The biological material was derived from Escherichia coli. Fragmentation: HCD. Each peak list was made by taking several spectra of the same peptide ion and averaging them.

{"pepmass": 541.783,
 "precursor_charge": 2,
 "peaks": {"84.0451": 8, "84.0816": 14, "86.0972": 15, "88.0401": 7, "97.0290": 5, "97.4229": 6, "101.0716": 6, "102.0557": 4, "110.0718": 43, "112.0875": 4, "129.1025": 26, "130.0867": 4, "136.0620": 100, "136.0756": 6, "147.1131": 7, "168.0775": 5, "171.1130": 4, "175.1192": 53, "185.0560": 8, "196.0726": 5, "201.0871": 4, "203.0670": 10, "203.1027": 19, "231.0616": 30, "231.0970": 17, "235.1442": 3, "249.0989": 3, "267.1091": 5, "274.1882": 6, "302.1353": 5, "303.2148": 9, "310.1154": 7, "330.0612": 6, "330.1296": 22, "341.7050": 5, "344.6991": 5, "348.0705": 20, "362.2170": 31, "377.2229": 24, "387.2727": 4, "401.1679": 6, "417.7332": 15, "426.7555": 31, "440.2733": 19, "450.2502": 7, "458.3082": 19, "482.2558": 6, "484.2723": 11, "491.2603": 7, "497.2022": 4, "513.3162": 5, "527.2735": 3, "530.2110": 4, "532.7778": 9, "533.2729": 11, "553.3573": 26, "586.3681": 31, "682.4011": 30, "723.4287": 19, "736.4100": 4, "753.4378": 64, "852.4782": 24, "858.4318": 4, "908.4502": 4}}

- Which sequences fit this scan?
  - TEEHQAIVR	0.99

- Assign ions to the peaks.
  E-H2O immonium: 84.0451
L/I immonium: 86.0972
Q immonium: 101.0716
E immonium: 102.0557
H immonium: 110.0718
R-NH3 immonium: 112.0875
y(1): 175.1192
a(2): 203.1027
b(2): 231.0970
y(2): 274.1882
y(6)++: 362.2170
y(3): 387.2727
y(7)-H2O++: 417.7332
int HQAI: 450.2502
y(4): 458.3082
y(8)-H2O++: 482.2558
y(8)++: 491.2603
b(4): 497.2022
parent-H2O++: 532.7778
parent-NH3++: 533.2729
y(5): 586.3681
y(6): 723.4287
y(7): 852.4782
b(8): 908.4502
Probably co-isolated: DDVAELHKR, charge 2, m/z 541.78; its peaks: b(2) 231.0616, y(2) 303.2148, b(3) 330.1296, b(4) 401.1679, y(3) 440.2733, b(5) 530.2110, y(4) 553.3573, y(5) 682.4011, y(6) 753.4378